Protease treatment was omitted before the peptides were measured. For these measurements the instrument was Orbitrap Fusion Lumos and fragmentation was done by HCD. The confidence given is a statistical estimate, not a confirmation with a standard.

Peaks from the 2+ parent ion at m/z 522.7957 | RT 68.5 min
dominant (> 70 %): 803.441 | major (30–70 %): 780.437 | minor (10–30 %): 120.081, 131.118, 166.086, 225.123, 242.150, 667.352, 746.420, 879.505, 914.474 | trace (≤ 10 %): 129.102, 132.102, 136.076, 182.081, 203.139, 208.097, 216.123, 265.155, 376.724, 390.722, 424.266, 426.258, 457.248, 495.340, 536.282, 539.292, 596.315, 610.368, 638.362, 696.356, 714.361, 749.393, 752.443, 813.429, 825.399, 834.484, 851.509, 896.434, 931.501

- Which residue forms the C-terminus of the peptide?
  Phenylalanine, F.

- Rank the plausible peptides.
  LQGPLRDVF
Confidence: 99%

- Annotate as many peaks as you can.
  y1 = 166.086; y2 = 265.155; y4 = 536.282; y6 = 746.420; y7 = 803.441; y8 = 931.501; b2 = 242.150; b7 = 780.437; b7++ = 390.722; b8 = 879.505; y8-NH3 = 914.474; y8-H2O++ = 457.248; b2-NH3 = 225.123; a7 = 752.443; a8 = 851.509; GPLR internal = 424.266; immonium F = 120.081

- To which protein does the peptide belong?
  Tubulin epsilon chain (TUBE1, Q9UJT0), residues 85 to 93.